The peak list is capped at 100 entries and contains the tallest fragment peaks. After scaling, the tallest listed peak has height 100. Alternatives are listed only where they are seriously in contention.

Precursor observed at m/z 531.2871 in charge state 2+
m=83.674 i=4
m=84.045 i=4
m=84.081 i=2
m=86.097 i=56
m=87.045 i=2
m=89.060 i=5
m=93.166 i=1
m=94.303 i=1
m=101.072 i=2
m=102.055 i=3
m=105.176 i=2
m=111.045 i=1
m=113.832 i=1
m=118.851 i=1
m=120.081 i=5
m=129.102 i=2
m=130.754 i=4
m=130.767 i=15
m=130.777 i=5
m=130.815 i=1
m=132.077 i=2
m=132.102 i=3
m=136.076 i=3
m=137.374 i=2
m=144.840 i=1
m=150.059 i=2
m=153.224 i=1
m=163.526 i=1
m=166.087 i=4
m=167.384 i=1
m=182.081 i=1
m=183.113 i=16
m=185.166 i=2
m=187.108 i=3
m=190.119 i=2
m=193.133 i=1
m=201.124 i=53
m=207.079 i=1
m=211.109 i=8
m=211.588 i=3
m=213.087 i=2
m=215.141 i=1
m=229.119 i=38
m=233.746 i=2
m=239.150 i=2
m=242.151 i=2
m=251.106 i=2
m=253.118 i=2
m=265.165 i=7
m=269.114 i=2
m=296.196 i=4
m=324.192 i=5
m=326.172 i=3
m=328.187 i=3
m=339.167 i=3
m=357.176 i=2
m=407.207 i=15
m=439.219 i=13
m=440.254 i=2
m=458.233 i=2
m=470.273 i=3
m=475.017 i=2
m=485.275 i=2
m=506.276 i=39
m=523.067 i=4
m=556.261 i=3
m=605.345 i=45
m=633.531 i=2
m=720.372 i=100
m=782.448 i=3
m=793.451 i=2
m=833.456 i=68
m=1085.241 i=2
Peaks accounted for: [(84.045, "Imm-E-H2O"), (86.097, "Imm-L/I"), (102.055, "a1+"), (150.059, "y1+"), (201.124, "a2+"), (211.109, "b2-H2O+"), (229.119, "b2+"), (251.106, "y2+"), (324.192, "b3-H2O+"), (328.187, "int(VID)"), (407.207, "y3+"), (439.219, "b4-H2O+"), (470.273, "int(DVVR)"), (506.276, "y4+"), (605.345, "y5+"), (720.372, "y6+"), (793.451, "b7-H2O+"), (833.456, "y7+")]
Leading candidate: EVIDVVRTM (confidence 0.99)
Modifications: none | Chemical formula: C45H80N12O15S | Mass error: +0.9 ppm | Neutral mass: 1060.560 Da

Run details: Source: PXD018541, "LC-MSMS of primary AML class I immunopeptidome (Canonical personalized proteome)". The biological material was derived from Homo sapiens. Sample details: material: xenograft tumor from NSG mouse; clinical group: acute myeloid leukemia; extract: MHC class I peptides. Which protease was used? None; the peptides were measured undigested. Instrument = Q Exactive HF.